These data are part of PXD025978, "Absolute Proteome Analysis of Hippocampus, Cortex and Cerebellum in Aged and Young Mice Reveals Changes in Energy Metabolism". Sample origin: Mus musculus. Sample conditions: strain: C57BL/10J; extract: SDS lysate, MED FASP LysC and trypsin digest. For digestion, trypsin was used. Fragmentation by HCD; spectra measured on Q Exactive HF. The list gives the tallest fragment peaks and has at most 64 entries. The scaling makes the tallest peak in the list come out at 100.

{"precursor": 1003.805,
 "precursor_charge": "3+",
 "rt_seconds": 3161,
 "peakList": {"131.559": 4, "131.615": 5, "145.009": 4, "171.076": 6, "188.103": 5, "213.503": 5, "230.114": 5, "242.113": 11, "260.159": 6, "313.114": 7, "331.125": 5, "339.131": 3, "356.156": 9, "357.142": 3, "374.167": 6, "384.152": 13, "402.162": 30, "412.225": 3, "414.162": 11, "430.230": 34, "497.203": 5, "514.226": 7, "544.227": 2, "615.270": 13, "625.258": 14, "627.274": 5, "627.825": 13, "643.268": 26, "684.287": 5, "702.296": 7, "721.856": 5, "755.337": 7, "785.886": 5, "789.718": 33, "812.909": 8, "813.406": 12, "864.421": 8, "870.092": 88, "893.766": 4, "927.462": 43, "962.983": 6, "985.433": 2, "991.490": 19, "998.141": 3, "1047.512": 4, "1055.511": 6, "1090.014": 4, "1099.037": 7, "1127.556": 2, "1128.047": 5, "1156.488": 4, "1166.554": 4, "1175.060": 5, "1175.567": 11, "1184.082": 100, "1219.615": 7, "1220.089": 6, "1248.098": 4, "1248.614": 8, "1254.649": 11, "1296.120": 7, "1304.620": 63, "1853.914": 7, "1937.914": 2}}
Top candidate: GDTGAP(ox)GAP(ox)GSQGAP(ox)GLQGMP(ox)GERGAAGLP(ox)GP(ox)K - 40%
Identified fragments: 1184.082 [y(25)²⁺], 1304.620 [y(28)²⁺], 927.462 [y(19)²⁺], 430.230 [y(4)], 402.162 [b(5)], 643.268 [b(8)], 991.490 [y(21)²⁺], 625.258 [b(8)-H2O], 627.825 [y(13)²⁺], 384.152 [b(5)-H2O], 615.270 [a(8)], 1175.567 [y(25)-NH3²⁺], 1254.649 [y(13)], 242.113 [GAP(ox) internal], 1853.914 [y(19)], 313.114 [b(4)-H2O], 1099.037 [y(23)²⁺], 1296.120 [y(28)-NH3²⁺], 514.226 [P(ox)GSQGA internal], 1055.511 [y(22)²⁺], 962.983 [y(20)²⁺], 260.159 [y(2)], 171.076 [P(ox)G internal], 374.167 [a(5)], 1175.060 [y(25)-H2O²⁺], 721.856 [y(15)²⁺], 331.125 [b(4)], 497.203 [b(6)-H2O], 230.114 [TGA internal], 785.886 [y(16)²⁺], 1156.488 [b(14)], 1248.098 [y(27)²⁺], 1127.556 [y(24)²⁺]